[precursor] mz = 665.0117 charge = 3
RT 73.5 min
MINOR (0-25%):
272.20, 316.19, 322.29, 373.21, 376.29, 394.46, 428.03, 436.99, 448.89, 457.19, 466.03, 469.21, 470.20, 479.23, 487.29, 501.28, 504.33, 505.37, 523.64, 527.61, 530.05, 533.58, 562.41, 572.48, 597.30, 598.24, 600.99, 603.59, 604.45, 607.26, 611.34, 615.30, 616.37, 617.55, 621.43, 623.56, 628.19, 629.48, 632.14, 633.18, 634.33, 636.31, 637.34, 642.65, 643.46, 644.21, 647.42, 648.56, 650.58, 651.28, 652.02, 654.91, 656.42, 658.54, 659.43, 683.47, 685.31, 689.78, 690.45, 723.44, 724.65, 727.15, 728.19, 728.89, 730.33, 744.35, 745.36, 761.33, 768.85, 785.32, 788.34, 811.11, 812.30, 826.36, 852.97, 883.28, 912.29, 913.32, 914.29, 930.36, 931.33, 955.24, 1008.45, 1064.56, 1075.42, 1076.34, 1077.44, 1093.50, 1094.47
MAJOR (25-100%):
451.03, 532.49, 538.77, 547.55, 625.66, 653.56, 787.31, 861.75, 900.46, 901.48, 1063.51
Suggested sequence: [TMT6plex]-C[Carbamidomethyl]LINGIYWEQNTPR [99%]
Modified residues: a TMT 6/10/11-plex tag on the N-terminus and carbamidomethylation on C1
Formula: C86[13C]4H138N23[15N]O25S
Monoisotopic mass: 1992.0090 Da
Error: +2.1 ppm
Cleavages seen: 9 of 13
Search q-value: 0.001
Organism: Mus musculus
Termini: one end was not made by the enzyme
Order not fixed by the main ion series: C1-N4, P13-R14
Interpreted peaks: 272.20 is y2, 373.21 is y3, 466.03 is y7++, 469.21 is y4-H2O, 470.20 is y4-NH3, 487.29 is y4, 532.49 is b7++, 547.55 is y8++, 597.30 is y5-H2O, 598.24 is y5-NH3 or b3-H2O, 615.30 is y5, 730.33 is b4, 744.35 is y6, 745.36 is y6 isotope, 787.31 is b5, 788.34 is b5 isotope, 811.11 is b11++, 861.75 is b12++, 900.46 is b6, 901.48 is b6 isotope, 930.36 is y7, 931.33 is y7 isotope, 1063.51 is b7, 1093.50 is y8, 1094.47 is y8 isotope

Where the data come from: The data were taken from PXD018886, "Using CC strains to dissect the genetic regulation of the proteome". The sample comes from Mus musculus. Recorded for this sample: material: liver; strain: Collaborative Cross inbred strains (mixed); mixed: 10 Collaborative Cross mice of both sexes plus pooled reference channel. Cleaved with trypsin. Which instrument and fragmentation? Orbitrap Fusion Lumos and CID. Fragment tolerance: 0.5 m/z.